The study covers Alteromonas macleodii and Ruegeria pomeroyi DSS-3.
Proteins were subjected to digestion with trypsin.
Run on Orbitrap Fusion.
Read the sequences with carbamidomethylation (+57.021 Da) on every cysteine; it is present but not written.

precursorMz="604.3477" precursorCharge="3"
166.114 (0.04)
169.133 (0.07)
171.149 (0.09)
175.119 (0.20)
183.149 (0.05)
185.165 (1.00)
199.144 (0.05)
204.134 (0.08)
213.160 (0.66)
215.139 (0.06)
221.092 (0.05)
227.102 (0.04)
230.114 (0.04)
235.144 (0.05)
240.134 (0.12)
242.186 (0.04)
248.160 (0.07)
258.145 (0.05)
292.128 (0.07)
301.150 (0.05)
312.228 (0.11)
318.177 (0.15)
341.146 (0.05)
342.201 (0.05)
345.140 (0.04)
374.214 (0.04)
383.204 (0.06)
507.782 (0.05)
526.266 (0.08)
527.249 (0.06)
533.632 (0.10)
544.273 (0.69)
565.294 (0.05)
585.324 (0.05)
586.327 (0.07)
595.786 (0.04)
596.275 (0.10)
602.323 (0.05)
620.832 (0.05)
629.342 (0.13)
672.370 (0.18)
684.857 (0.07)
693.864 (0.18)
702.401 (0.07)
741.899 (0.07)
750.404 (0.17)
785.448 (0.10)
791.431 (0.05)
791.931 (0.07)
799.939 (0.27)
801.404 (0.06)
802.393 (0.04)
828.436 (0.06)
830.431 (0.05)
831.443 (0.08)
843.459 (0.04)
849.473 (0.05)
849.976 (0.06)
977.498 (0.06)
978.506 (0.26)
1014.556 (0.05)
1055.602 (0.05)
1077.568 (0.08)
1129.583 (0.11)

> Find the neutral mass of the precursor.
1810.021 Da, i.e. (m/z − 1.00728) × 3.

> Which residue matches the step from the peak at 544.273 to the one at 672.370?
Delta = 128.097; match: lysine (K) (residue mass 128.095).

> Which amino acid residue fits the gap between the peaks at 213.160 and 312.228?
Gap 99.068: valine (V), residue mass 99.068.

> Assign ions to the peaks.
a2 185.165, y5 544.273, b2 213.160, y14^2 799.939, y6 672.370, y12^2 693.864, y13^2 750.404, y3 318.177, y11^2 629.342, EK-H2O internal 240.134, y10 1129.583, b3 312.228, y14^3 533.632, y7 785.448, VV-CO internal 171.149, y2 204.134, y5-H2O 526.266, y12-H2O^2 684.857, y14-NH3^2 M+1 791.931, y13-NH3^2 741.899, y15^2 M+1 849.976, y5-NH3 527.249, VV internal 199.144, y15^2 849.473, PEN internal 341.146, y9 1014.556, y3-NH3 301.150, y10^2 565.294, y14-NH3^2 791.431, EK internal 258.145, y11-NH3^2 620.832, VIE internal 342.201, y9^2 507.782, TQ internal 230.114, DTQ internal 345.140, LK internal 242.186, PE internal 227.102

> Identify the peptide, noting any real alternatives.
IVVIEKDTQLKPENGK [99%]
Looks chimeric with: KVFEVVEAQR/2 at m/z 602.84, with y1 175.119, y3 374.214, y5 602.323, y7 830.431, y8 977.498